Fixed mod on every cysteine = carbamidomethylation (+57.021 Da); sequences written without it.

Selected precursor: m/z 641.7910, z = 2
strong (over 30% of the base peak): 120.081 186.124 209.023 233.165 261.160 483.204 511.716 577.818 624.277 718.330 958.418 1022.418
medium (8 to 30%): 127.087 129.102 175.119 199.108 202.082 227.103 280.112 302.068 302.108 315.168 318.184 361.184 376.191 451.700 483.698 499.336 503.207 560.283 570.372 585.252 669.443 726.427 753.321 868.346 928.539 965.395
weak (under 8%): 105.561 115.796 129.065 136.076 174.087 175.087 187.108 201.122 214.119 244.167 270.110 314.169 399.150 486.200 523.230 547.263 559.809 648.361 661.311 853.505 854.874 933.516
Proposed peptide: IFGPDETM[+15.9949]SNR [likely, 80%]; else LFGPDETM[+15.9949]SNR [long shot, 20%]
I/L variants: identical fragment masses.
Observed mass: 1281.567 Da
Fragment assignments for the first candidate: 120.081 [F immonium], 174.087 [int SN-CO], 175.119 [y1], 202.082 [int SN], 233.165 [a2], 261.160 [b2], 270.110 [int GPD], 318.184 [b3], 376.191 [y3], 399.150 [int GPDE], 483.204 [y8^2+], 511.716 [y9^2+], 523.230 [y4], 560.283 [y5-CH4SO], 585.252 [y10^2+], 624.277 [y5], 753.321 [y6], 868.346 [y7], 958.418 [y9-CH4SO], 965.395 [y8], 1022.418 [y9]

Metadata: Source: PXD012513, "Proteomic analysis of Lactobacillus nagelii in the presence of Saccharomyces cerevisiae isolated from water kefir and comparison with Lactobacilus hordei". Label-free proteomics of water kefir lactic acid bacteria (Lactobacillus nagelii and Lactobacillus hordei) grown alone or in co-culture with Saccharomyces cerevisiae, to predict metabolic exchange between bacteria and yeast. Cultures were grown in water kefir medium for 10 h in triplicate; this dataset holds a single-culture L. hordei run. Conditions of this sample: organism: Liquorilactobacillus hordei; strain: TMW 1.1822; material: whole culture cells; treatment: none (single culture); time: 10 hour; medium: water kefir medium. Peptides were generated by digestion with trypsin. Instrument and fragmentation method: Q Exactive HF, HCD.